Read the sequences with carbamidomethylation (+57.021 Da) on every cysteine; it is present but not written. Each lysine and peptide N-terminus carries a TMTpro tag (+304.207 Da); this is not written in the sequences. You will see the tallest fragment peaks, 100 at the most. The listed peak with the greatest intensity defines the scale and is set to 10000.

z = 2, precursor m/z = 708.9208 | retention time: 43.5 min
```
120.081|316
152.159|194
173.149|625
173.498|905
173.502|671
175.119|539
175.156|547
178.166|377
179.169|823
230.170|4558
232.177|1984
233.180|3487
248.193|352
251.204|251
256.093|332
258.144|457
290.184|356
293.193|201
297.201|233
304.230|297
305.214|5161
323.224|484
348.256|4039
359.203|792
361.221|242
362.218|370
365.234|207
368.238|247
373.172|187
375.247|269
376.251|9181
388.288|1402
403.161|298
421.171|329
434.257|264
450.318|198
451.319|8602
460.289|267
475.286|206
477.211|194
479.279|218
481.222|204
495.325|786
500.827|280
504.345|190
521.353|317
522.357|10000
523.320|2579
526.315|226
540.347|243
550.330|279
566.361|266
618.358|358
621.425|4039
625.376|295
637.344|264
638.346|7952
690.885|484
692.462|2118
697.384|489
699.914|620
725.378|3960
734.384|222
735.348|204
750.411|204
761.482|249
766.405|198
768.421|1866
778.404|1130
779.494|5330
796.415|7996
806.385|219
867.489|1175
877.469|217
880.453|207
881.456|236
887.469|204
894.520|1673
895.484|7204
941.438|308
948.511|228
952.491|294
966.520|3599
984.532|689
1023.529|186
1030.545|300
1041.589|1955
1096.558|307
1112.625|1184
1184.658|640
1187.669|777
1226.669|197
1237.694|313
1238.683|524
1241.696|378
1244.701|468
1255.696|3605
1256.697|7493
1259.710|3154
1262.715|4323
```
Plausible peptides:
* AFDSAVAK: 99%
PTMs: only the fixed ones; Mass error: +0.1 ppm; Bonds covered: 7 of 7; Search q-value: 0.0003; Residues whose order the peaks leave open: none
Ion assignments: 120.081 imm F, 258.144 internal-SAV, 305.214 cleaved tag, 348.256 a1, 373.172 internal-DSAV, 376.251 b1, 421.171 internal-FDSA, 451.319 y1, 495.325 a2, 504.345 y2-18, 522.357 y2, 523.320 b2, 621.425 y3, 638.346 b3, 692.462 y4, 697.384 a4, 699.914 prec-18^2, 725.378 b4, 761.482 y5-18, 768.421 a5, 778.404 b5-18, 779.494 y5, 796.415 b5, 867.489 a6, 877.469 b6-18, 894.520 y6, 895.484 b6, 948.511 b7-18, 966.520 b7, 1041.589 y7

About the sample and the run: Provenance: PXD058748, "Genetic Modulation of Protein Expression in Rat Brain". Species: Rattus norvegicus. The sample: material: whole brain. Digestion enzyme: trypsin. Measured on Orbitrap Fusion (HCD).